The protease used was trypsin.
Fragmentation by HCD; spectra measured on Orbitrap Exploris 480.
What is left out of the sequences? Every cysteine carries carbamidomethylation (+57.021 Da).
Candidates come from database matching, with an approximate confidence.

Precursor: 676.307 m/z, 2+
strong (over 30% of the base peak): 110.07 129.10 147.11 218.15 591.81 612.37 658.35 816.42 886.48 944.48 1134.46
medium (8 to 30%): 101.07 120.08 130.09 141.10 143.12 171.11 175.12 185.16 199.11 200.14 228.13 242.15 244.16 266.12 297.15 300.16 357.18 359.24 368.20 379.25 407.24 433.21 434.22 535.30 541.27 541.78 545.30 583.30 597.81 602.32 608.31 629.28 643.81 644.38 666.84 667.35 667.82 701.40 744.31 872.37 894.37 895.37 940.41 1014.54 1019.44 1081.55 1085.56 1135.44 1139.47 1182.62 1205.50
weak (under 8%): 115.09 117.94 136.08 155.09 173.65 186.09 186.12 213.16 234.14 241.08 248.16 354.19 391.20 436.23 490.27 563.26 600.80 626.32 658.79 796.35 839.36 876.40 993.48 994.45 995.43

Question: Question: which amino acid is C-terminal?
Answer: Lysine, i.e. K.

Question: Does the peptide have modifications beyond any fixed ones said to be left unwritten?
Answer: The answer is no.

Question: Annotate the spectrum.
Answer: y1 +K (147.11), y2 +A (218.15), y5 +QFD (608.31), b5 (629.28), b6 +D (744.31), b7 +Q (872.37), b8 +F (1019.44), b9 +D (1134.46), b10 +A (1205.50), y1-H2O (129.10), y1-NH3 (130.09), y2-H2O (200.14), immonium Q (101.07), immonium F (120.08)

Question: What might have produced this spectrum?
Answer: RGNWDDQFDAK (prob. 0.99)

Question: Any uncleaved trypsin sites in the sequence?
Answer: It contains 1, located after R1.

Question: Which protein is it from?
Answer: L,D-TPase catalytic domain-containing protein (RL1618A, Q1MIU6, Rhizobium johnstonii), residues 46 to 56 (not unique: other genes encoding it, 12).